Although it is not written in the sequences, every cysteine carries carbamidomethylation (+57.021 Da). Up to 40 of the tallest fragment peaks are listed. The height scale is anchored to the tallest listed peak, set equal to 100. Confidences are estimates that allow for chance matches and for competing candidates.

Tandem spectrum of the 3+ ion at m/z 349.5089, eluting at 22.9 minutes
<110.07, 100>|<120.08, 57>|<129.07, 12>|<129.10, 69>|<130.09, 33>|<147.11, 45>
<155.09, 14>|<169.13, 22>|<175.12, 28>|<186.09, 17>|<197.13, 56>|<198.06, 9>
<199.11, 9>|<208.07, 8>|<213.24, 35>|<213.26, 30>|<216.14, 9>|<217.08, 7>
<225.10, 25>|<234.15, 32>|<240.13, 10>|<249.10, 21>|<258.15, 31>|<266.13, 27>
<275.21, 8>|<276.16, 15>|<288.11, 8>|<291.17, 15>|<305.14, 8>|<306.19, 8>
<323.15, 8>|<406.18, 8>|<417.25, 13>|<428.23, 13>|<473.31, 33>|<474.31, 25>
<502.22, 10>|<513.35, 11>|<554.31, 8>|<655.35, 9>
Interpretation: IMM[+15.9949]QVHGSK
Posterior probability: 80%
Close rivals: IM[+15.9949]MQVHGSK (15%)
Localization is not certain.
From protein: Mitochondrial adenyl nucleotide antiporter SLC25A24 (SLC25A24, Q6NUK1) | Location: 220-228 | Observed mass: 1045.505 Da
Peak annotations (best match): 147.11 y1, 234.15 y2, 291.17 y3, 428.23 y4, 655.35 y6, 129.10 y1-H2O, 130.09 y1-NH3, 216.14 y2-H2O, 502.22 b4-H2O, 110.07 imm. H

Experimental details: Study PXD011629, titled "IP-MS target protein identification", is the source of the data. Recorded for this sample: material: SDS-PAGE gel band of immunoprecipitate; treatment: immunoprecipitation with monoclonal antibody; extract: antibody pull-down, in-gel digest. The proteins were cleaved with trypsin. Tandem mass spectra were obtained by HCD.